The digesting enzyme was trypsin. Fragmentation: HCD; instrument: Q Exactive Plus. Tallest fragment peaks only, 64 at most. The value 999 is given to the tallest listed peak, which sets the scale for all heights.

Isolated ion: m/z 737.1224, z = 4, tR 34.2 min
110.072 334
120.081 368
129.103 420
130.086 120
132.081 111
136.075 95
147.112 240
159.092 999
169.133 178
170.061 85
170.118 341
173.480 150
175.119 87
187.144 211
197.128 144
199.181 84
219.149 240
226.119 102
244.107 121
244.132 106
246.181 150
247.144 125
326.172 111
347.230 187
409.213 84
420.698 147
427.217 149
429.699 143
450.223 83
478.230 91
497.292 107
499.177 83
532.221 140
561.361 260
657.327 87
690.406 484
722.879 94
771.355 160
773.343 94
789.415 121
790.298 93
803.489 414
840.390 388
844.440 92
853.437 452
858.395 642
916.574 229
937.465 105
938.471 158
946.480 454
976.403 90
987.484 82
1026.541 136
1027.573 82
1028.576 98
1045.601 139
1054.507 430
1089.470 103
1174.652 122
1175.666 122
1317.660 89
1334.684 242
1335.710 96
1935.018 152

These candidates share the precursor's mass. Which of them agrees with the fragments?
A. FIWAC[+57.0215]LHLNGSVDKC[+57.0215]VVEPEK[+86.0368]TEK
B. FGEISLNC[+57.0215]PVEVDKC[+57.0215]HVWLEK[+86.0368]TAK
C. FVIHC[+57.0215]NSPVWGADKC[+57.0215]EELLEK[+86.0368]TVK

C fits best. Count of matched b and y ions: 3 for A, 1 for B and 21 for C.

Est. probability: 0.90
Peak identities: {"imm(W)": 159.09, "b7": 858.40, "y5": 690.41, "y15(2+)": 946.48, "y14(2+)": 853.44, "b9": 1054.51, "y1-H2O": 129.10, "y6": 803.49, "b7-H2O": 840.39, "imm(F)": 120.08, "imm(H)": 110.07, "y4": 561.36, "y10": 1334.68, "y1": 147.11, "a2": 219.15, "y7": 916.57, "y3": 347.23, "internal-PV-CO": 169.13, "b6": 771.36, "y2": 246.18, "b7-H2O(2+)": 420.70, "internal-PV": 197.13, "b7(2+)": 429.70, "y8": 1045.60, "b2": 247.14, "y9": 1174.65, "y12(2+)": 789.42, "internal-WG": 244.11, "y1-NH3": 130.09, "b4": 497.29, "internal-DK": 244.13, "y15-H2O(2+)": 937.47, "y8-NH3": 1028.58, "y11-H2O(2+)": 722.88, "y14-H2O(2+)": 844.44, "b8(2+)": 478.23, "y10-NH3": 1317.66, "b5": 657.33, "y16-NH3(2+)": 987.48}